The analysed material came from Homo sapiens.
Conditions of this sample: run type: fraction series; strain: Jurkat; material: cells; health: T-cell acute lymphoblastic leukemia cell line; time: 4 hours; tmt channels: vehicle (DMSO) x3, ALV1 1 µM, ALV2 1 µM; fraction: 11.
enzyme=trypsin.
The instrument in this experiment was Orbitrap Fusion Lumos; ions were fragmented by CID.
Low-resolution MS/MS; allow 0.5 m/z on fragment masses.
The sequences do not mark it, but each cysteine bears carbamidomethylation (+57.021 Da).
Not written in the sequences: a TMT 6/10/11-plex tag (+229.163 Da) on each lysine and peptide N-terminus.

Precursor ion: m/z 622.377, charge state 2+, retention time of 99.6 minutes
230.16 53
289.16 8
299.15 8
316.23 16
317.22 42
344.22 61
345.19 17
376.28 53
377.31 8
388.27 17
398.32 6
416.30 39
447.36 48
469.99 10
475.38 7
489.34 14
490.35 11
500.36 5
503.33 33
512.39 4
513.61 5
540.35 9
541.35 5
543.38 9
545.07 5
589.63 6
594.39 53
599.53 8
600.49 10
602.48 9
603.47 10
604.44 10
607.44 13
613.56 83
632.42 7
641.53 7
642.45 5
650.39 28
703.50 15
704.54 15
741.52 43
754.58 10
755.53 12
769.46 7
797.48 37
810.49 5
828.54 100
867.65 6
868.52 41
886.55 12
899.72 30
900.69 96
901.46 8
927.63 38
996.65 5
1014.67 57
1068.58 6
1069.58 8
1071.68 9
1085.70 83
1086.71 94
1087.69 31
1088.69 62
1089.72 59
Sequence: SVSFFAK (prob. 99%)
Modified residues: only the fixed ones
Chemical formula: C54[13C]8H96N10[15N]2O14
Calculated monoisotopic mass: 1242.7378 Da
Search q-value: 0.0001
Taxon: Homo sapiens
Observed mass: 1242.739 Da
Matched peaks:
230.16 53 ?
289.16 8 a(1)+
299.15 8 ?
316.23 16 ?
317.22 42 b(1)+
344.22 61 ?
345.19 17 ?
376.28 53 y(1)+
377.31 8 y(1)+ isotope
388.27 17 a(2)+
398.32 6 b(2)-H2O+
416.30 39 b(2)+
447.36 48 y(2)+
469.99 10 ?
475.38 7 a(3)+
489.34 14 ?
490.35 11 ?
500.36 5 ?
503.33 33 b(3)+
512.39 4 ?
513.61 5 ?
540.35 9 ?
541.35 5 ?
543.38 9 ?
545.07 5 ?
589.63 6 ?
594.39 53 y(3)+
599.53 8 ?
600.49 10 ?
602.48 9 ?
603.47 10 ?
604.44 10 ?
607.44 13 ?
613.56 83 precursor-H2O++
632.42 7 b(4)-H2O+
641.53 7 ?
642.45 5 ?
650.39 28 b(4)+
703.50 15 ?
704.54 15 ?
741.52 43 y(4)+
754.58 10 ?
755.53 12 ?
769.46 7 a(5)+
797.48 37 b(5)+
810.49 5 y(5)-H2O+
828.54 100 y(5)+
867.65 6 ?
868.52 41 b(6)+
886.55 12 ?
899.72 30 ?
900.69 96 ?
901.46 8 ?
927.63 38 y(6)+
996.65 5 ?
1014.67 57 ?
1068.58 6 ?
1069.58 8 ?
1071.68 9 ?
1085.70 83 ?
1086.71 94 ?
1087.69 31 ?
1088.69 62 ?
1089.72 59 ?